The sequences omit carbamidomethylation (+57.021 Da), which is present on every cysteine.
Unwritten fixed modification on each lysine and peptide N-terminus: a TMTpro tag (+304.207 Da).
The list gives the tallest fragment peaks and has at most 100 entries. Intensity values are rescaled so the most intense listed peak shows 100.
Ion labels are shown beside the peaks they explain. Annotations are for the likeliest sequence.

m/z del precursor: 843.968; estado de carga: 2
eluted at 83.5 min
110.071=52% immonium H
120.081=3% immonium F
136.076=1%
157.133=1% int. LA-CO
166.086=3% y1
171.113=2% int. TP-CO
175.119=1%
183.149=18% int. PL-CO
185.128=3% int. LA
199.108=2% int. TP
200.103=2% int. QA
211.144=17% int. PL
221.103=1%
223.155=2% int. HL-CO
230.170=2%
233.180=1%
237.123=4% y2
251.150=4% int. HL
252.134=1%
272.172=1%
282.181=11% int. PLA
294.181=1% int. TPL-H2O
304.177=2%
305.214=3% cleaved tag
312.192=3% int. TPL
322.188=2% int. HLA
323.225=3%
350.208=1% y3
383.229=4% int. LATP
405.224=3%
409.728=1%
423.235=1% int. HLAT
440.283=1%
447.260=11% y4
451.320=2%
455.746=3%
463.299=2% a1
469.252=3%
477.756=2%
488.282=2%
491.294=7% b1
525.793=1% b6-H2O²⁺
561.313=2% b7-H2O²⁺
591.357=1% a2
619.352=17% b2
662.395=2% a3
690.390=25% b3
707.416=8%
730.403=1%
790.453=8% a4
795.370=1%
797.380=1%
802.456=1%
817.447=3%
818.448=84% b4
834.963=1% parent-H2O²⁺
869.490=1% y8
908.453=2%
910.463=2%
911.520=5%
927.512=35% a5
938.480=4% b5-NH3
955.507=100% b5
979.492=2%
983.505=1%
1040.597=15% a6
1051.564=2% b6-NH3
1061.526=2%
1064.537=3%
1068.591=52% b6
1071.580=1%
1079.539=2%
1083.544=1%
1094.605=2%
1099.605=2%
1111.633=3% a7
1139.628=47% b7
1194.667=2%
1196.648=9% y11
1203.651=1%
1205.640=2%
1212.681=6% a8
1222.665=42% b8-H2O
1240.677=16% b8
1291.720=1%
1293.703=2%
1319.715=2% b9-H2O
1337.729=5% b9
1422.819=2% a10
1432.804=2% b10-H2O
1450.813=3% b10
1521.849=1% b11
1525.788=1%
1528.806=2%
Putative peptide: WQAQHLATPLAF (0.99)
Calculated mass: 1685.9214 Da
Intensity explained: 88%
From protein: NAD-dependent protein deacylase sirtuin-5, mitochondrial (Sirt5, Q68FX9)
Location: 80-91
Cleavage: one end was not made by the enzyme
Order not shown by the fragments: none

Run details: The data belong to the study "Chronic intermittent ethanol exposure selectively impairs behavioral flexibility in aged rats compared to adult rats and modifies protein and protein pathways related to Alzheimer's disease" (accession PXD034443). Organism(s): Rattus norvegicus. Sample details: material: hippocampus; time: aged (70 weeks old at start); tmt mix: ethanol gavage and water gavage rats; fraction: 12. Peptides were produced with trypsin as the protease. Data acquired on Q Exactive HF.